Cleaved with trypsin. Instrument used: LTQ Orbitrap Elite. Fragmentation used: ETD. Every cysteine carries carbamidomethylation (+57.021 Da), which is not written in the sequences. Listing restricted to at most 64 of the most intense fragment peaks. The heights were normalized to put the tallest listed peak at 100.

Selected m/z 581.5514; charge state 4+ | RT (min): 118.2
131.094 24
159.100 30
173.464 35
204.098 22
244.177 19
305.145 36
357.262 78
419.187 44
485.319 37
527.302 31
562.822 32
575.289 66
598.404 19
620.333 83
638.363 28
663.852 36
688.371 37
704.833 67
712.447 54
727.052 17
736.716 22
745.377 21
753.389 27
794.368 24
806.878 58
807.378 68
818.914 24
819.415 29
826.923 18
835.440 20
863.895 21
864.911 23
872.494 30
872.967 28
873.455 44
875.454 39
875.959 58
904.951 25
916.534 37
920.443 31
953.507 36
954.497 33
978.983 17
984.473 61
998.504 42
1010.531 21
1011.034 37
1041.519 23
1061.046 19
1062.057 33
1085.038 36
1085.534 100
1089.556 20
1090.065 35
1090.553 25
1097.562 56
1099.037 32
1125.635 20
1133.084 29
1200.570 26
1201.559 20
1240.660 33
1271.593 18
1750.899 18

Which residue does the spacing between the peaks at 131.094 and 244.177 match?
The gap amounts to 113.083; the matching residue is leucine or isoleucine (L/I) at residue mass 113.084.

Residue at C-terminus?
Lysine [K].

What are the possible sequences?
EGTNRIFYSDAHFGNIQLIK, 99%

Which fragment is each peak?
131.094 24 z1+
159.100 30 n/a
173.464 35 n/a
204.098 22 c2+
244.177 19 z2+
305.145 36 c3+
357.262 78 z3+
419.187 44 c4+
485.319 37 z4+
527.302 31 z9++
562.822 32 z10++
575.289 66 c5+
598.404 19 z5+
620.333 83 z11++
638.363 28 n/a
663.852 36 z12++
688.371 37 c6+
704.833 67 c12++
712.447 54 z6+
727.052 17 n/a
736.716 22 n/a
745.377 21 z13++
753.389 27 n/a
794.368 24 n/a
806.878 58 c14++
807.378 68 c14++ M+1
818.914 24 z14++
819.415 29 z14++ M+1
826.923 18 n/a
835.440 20 c7+
863.895 21 c15++
864.911 23 n/a
872.494 30 n/a
872.967 28 n/a
873.455 44 n/a
875.454 39 z15++
875.959 58 z15++ M+1
904.951 25 n/a
916.534 37 z8+
920.443 31 c16++
953.507 36 z16++
954.497 33 n/a
978.983 17 n/a
984.473 61 c17++
998.504 42 c8+
1010.531 21 z17++
1011.034 37 z17++ M+1
1041.519 23 n/a
1061.046 19 z18++
1062.057 33 n/a
1085.038 36 n/a
1085.534 100 c9+
1089.556 20 z19++
1090.065 35 z19++ M+1
1090.553 25 n/a
1097.562 56 c19++
1099.037 32 n/a
1125.635 20 z10+H+
1133.084 29 n/a
1200.570 26 c10+
1201.559 20 n/a
1240.660 33 z11+H+
1271.593 18 c11+
1750.899 18 n/a

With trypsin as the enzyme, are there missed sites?
Yes, 1; the enzyme did not cut after R5.

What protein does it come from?
Low-density lipoprotein receptor-related protein 1B (Lrp1b, Q9JI18), residues 2236 to 2255.